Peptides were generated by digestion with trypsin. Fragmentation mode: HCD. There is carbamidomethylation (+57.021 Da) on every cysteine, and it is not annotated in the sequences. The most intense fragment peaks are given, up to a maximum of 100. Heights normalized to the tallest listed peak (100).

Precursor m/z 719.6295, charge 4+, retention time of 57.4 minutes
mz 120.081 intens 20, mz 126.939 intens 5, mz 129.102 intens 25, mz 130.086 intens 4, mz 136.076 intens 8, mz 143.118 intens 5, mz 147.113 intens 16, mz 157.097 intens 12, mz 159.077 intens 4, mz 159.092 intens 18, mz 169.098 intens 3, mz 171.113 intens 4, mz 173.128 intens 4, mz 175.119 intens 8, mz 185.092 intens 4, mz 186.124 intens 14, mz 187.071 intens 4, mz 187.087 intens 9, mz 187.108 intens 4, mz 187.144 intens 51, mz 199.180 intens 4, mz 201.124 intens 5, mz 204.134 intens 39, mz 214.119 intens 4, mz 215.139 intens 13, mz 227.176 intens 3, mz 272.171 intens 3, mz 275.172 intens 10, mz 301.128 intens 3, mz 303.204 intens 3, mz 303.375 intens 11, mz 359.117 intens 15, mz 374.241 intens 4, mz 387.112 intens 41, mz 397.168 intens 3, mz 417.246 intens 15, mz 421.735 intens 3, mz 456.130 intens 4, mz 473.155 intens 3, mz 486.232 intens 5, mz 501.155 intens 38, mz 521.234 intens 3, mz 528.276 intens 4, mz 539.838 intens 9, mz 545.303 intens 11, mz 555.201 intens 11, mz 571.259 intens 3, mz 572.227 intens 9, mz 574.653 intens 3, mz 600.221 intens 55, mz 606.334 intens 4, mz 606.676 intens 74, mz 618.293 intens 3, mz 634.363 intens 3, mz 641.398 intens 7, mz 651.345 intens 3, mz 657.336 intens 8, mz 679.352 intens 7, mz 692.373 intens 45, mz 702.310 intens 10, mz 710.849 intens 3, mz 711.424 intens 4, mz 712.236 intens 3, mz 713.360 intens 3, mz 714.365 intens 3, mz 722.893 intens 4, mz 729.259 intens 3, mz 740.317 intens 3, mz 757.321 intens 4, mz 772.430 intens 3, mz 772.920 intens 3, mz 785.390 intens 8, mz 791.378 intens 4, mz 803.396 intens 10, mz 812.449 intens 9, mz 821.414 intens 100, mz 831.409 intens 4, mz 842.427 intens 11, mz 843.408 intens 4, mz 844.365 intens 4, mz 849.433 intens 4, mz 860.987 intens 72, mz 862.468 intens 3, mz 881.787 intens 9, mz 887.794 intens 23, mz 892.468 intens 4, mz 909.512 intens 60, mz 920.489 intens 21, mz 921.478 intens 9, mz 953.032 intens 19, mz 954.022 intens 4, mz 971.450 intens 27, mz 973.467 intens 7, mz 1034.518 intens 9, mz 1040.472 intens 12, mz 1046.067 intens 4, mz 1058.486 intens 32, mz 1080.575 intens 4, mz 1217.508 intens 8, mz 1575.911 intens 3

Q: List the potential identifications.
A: TIGRNDQGESPPSDITEARPIPGIVAGK (99%)

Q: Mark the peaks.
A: [(129.102, "y1-H2O"), (130.086, "y1-NH3"), (143.118, "IG-CO internal"), (147.113, "y1"), (157.097, "SP-CO internal"), (159.077, "GE-CO internal"), (171.113, "IG internal"), (185.092, "SP internal"), (186.124, "y2-H2O"), (187.071, "GE internal"), (187.108, "y2-NH3"), (187.144, "a2"), (204.134, "y2"), (215.139, "b2"), (275.172, "y3"), (374.241, "y4"), (486.232, "b9(2+)"), (521.234, "b10-NH3(2+)"), (539.838, "y11(2+)"), (606.676, "y18(3+)"), (618.293, "b12-NH3(2+)"), (641.398, "y7"), (657.336, "b6"), (711.424, "y14(2+)"), (785.390, "b7"), (812.449, "y16(2+)"), (860.987, "y17(2+)"), (887.794, "y26(3+)"), (909.512, "y18(2+)"), (953.032, "y19(2+)"), (971.450, "b9"), (1040.472, "b10-H2O"), (1046.067, "y21(2+)"), (1058.486, "b10")]